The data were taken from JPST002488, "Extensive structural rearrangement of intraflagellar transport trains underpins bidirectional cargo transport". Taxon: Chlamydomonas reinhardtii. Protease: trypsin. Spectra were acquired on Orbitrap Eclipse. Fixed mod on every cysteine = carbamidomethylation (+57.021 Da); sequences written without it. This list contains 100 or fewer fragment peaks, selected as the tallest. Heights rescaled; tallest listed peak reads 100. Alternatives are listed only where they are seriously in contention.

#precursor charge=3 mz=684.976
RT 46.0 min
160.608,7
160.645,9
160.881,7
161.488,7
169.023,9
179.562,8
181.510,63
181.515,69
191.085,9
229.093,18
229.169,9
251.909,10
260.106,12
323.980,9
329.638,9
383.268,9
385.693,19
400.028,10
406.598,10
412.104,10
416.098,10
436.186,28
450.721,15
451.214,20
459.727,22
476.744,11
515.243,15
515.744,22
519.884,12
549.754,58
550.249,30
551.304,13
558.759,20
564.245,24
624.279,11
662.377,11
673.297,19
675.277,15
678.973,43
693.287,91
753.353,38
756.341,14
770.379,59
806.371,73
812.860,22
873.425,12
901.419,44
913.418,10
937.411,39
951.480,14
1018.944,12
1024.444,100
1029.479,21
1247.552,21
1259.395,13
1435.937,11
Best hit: QERLENMQSMLEQCEK
Probability correct: 99%
Modified residues: only the fixed ones
Chemical formula: C81H137N25O31S3
Calculated mass: 2051.9074 Da
Residues the ladder does not order: Q1-N6, C14-K16
Peak identities:
436.186  y3
564.245  y4
693.287  y5
806.371  y6
937.411  y7
1024.444  y8
770.379  b6
385.693  b6++
901.419  b7
451.214  b7++
1029.479  b8
515.243  b8++
558.759  b9++
1247.552  b10
624.279  b10++
675.277  y5-H2O
753.353  b6-NH3
549.754  b9-H2O++
550.249  b9-NH3++
873.425  a7
678.973  p-H2O+++
260.106  internal MQ